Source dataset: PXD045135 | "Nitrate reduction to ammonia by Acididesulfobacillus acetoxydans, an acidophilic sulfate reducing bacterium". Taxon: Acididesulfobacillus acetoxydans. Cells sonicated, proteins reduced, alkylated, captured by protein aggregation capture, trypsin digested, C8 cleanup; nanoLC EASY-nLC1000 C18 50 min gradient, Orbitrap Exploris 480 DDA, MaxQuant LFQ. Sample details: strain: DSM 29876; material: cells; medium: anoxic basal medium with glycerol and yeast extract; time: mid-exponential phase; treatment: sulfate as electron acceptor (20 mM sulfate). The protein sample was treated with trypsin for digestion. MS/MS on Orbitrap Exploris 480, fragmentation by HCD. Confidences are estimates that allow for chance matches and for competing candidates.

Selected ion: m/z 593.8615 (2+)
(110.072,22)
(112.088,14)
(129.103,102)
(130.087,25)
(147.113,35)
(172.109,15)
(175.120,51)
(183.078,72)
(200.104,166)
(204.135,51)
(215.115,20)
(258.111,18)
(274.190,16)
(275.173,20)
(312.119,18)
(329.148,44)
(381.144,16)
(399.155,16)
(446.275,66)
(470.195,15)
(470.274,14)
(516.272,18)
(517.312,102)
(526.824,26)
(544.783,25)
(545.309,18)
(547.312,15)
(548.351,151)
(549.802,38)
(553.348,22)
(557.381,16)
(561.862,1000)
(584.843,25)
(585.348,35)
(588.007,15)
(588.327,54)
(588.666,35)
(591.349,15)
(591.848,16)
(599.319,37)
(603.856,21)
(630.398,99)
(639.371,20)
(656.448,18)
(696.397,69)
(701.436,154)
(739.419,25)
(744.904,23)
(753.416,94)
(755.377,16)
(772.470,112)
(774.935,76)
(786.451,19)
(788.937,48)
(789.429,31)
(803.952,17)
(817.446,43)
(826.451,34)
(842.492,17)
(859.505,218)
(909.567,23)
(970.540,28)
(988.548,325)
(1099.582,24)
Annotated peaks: 561.862: precursor-CH4SO++; 175.120: y1; 585.348: precursor-NH3++; 584.843: precursor-H2O++; 909.567: y8-NH3; 215.115: y2-NH3; 656.448: y6; 842.492: b7; 557.381: y5; 112.088: immonium R-NH3
Candidates:
  M[+15.9949]LNRVVLIGR: 90%
Formula: C51H95N17O13S
Intensity explained: 30%
Taxon: Acididesulfobacillus acetoxydans
Precursor neutral mass: 1185.708 Da
Order not fixed by the main ion series: M1-R4, V6-L7, I8-G9
Another precursor seems to contribute: AQESAALAGITR, charge 2, m/z 594.33; its peaks: 200.104: b2; 329.148: b3; 446.275: y4; 517.312: y5; 630.398: y6; 772.470: y8; 859.505: y9; 988.548: y10